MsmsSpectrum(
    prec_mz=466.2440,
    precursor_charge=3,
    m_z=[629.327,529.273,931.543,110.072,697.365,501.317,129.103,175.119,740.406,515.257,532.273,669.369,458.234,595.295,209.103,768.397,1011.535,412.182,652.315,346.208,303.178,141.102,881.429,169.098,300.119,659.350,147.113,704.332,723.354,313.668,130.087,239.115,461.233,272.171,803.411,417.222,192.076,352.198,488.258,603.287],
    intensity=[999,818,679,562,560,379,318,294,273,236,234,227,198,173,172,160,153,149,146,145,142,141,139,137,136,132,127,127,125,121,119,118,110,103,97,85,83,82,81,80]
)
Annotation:
y1 147.113
y4 346.208
y5 461.233
y6 532.273
y7 629.327
b5 529.273
b6++ 313.668
b7 697.365
b8 768.397
y1-H2O 129.103
y1-NH3 130.087
a7 669.369
a8 740.406
internal PADGA 412.182
Proposed peptide: RVESGPAAPADGAAK, 99%
Mods: none; Formula: C58H97N19O21; Calculated monoisotopic mass: 1395.7106 Da; Mass error: -0.3 ppm; Intensity explained: 48%; Cleavages seen: 8 of 14; From protein: Polyketide cyclase / dehydrase and lipid transport (SRIMR7_30360, A0ABY3Z8L5)

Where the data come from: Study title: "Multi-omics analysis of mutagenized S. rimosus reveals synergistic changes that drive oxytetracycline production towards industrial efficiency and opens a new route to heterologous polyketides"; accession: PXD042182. In terms of species, the sample is from Streptomyces rimosus subsp. rimosus. Sample details: material: cells. The digest was prepared with trypsin. Data were collected on Q Exactive HF. Processing: isotope clusters collapsed and converted to charge 1; other peaks left as measured.